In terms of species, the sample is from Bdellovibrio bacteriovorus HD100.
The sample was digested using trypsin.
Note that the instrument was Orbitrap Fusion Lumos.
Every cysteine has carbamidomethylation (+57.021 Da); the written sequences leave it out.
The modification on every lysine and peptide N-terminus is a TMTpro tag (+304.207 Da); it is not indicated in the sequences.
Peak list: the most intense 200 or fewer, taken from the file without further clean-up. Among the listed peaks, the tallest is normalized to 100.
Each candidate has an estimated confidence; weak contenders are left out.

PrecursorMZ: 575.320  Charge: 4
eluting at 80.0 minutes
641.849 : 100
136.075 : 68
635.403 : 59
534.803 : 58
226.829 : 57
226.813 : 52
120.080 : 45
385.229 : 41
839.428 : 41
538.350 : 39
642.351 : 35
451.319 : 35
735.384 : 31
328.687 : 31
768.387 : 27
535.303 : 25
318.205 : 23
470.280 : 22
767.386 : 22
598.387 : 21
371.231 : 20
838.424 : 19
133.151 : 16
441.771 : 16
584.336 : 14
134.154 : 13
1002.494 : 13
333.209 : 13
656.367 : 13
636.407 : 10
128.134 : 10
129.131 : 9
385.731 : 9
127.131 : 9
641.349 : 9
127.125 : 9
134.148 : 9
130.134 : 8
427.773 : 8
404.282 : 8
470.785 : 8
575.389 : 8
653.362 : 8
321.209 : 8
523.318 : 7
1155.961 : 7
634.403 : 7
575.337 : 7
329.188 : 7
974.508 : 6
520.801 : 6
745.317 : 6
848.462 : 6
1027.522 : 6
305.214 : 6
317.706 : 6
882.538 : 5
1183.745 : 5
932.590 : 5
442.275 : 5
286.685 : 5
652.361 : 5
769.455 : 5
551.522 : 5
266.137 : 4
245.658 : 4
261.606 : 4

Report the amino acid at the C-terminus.
Lysine, written K.

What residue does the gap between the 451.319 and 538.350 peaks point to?
Observed 87.031, residue mass 87.032, matched to serine (S).

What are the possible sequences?
VHDLIGEVDFAYPSK, 0.99

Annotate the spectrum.
120.08 -> imm F, 127.13 -> reporter, 127.13 -> reporter, 128.13 -> reporter, 129.13 -> reporter, 130.13 -> reporter, 133.15 -> reporter, 134.15 -> reporter, 134.15 -> reporter, 136.08 -> imm Y, 305.21 -> intact tag, 318.21 -> y3^2, 328.69 -> b3^2, 329.19 -> b3^2 isotope, 385.23 -> b4^2, 385.73 -> b4^2 isotope, 404.28 -> b1, 441.77 -> b5^2, 442.28 -> b5^2 isotope, 451.32 -> y1, 470.28 -> b6^2, 470.79 -> b6^2 isotope, 534.80 -> b7^2, 535.30 -> b7^2 isotope, 538.35 -> y2, 584.34 -> b8^2, 635.40 -> y3, 636.41 -> y3 isotope, 641.85 -> b9^2, 642.35 -> b9^2 isotope, 656.37 -> b3, 769.46 -> b4, 882.54 -> b5

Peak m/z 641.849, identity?
The peak at m/z 641.849 is the ion b9^2, which here means the first 9 residues (VHDLIGEVD), charge 2+.